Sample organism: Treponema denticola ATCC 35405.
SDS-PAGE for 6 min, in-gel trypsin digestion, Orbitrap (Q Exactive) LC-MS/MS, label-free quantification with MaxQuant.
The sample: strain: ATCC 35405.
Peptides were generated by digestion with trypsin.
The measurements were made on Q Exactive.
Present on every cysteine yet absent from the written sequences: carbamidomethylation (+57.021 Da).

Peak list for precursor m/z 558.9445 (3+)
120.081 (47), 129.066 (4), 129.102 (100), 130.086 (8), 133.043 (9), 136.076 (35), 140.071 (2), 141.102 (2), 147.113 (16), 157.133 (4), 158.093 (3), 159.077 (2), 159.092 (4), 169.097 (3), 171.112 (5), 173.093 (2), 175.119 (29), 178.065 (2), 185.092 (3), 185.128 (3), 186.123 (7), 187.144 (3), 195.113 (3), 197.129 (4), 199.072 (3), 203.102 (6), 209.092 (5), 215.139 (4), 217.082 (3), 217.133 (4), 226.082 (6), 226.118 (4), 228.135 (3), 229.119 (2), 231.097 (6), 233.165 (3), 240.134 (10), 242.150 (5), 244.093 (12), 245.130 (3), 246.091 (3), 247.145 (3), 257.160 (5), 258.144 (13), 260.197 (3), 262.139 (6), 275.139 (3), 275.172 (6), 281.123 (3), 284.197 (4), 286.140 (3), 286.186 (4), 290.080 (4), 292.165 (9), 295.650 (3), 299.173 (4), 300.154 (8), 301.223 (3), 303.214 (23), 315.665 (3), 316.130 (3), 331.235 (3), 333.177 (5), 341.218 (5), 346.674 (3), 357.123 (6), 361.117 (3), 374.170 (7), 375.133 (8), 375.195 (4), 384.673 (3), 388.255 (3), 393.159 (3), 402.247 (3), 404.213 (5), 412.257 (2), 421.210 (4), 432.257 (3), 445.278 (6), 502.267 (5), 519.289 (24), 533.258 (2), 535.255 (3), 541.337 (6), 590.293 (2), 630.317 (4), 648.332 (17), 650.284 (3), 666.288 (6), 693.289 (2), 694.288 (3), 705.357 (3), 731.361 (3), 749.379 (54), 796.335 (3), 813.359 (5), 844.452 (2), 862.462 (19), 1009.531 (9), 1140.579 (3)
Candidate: YKENMFITESEKR, probability 98%
Formula: C73H115N19O24S; Intensity explained: 55%; Cleavages seen: 11 of 12; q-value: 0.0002; Protein match: Threonine--tRNA ligase (thrS, Q73NR2); Precursor neutral mass: 1673.812 Da; Residues whose order the peaks leave open: Y1-K2
Fragment assignments: 120.081 immonium F | 136.076 immonium Y | 158.093 y1-NH3 | 175.119 y1 | 187.144 internal-IT-CO | 197.129 internal-IT-H2O | 199.072 internal-ES-H2O | 203.102 internal-TE-CO | 215.139 internal-IT | 217.082 internal-ES | 226.082 internal-EN-H2O | 231.097 internal-TE | 240.134 internal-KE-H2O | 244.093 internal-EN | 246.091 internal-NM | 258.144 internal-KE | 275.139 b2-NH3 | 286.186 y2-NH3 | 292.165 b2 | 303.214 y2 | 315.665 y5-H2O 2+ | 357.123 internal-ENM-H2O | 375.133 internal-ENM | 375.195 y6 2+ | 393.159 internal-NMF | 421.210 b3 | 432.257 y3 | 502.267 y4-NH3 | 519.289 y4 | 535.255 b4 | 630.317 y5-H2O | 648.332 y5 | 666.288 b5 | 731.361 y6-H2O | 749.379 y6 | 796.335 b6-NH3 | 813.359 b6 | 844.452 y7-H2O | 862.462 y7 | 1009.531 y8 | 1140.579 y9
Further peaks fit a co-eluting peptide: YKAILTECCEAADK (3+), giving 147.113 y1 | 262.139 y2 | 333.177 y3 | 404.213 y4 | 533.258 y5 | 693.289 y6